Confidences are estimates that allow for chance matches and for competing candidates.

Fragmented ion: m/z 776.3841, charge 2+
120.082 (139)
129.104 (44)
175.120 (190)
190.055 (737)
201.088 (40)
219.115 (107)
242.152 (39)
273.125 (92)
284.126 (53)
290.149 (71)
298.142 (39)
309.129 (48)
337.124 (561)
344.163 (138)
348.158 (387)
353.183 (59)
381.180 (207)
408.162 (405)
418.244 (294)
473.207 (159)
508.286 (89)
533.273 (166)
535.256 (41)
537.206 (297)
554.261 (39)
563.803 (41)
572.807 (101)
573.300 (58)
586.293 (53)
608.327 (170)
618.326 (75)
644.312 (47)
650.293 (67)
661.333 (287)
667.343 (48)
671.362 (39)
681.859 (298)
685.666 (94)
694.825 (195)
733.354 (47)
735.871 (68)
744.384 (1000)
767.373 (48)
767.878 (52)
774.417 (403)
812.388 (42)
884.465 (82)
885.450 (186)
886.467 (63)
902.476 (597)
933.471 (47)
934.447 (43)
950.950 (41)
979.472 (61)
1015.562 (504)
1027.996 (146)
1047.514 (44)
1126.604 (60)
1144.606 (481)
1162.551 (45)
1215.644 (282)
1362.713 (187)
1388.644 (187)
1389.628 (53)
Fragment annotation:
175.120 → y(1)
290.149 → y(2)
418.244 → y(3)
533.273 → y(4)
661.333 → y(5)
774.417 → y(6)
902.476 → y(7)
1015.562 → y(8)
508.286 → y(8)^2+
1144.606 → y(9)
572.807 → y(9)^2+
1215.644 → y(10)
608.327 → y(10)^2+
1362.713 → y(11)
681.859 → y(11)^2+
190.055 → b(1)
337.124 → b(2)
408.162 → b(3)
537.206 → b(4)
650.293 → b(5)
273.125 → y(2)-NH3
644.312 → y(5)-NH3
884.465 → y(7)-H2O
885.450 → y(7)-NH3
1126.604 → y(9)-H2O
563.803 → y(9)-H2O^2+
344.163 → b(3)-CH4SO
473.207 → b(4)-CH4SO
586.293 → b(5)-CH4SO
309.129 → a(2)
744.384 → p-CH4SO^2+
767.373 → p-H2O^2+
767.878 → p-NH3^2+
201.088 → internal AE
219.115 → internal FA
242.152 → internal IQ
348.158 → internal FAE
120.082 → Imm-F
Best candidate: [Acetyl]-M[Oxidation]FAEIQIQDKDR - secure, 99%
PTMs: acetylation on the N-terminus and oxidation on M1
Theoretical neutral mass: 1550.7399 Da
Taxon: Homo sapiens

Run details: Derived from Homo sapiens. The digest was prepared with trypsin. The spectra were recorded with HCD fragmentation.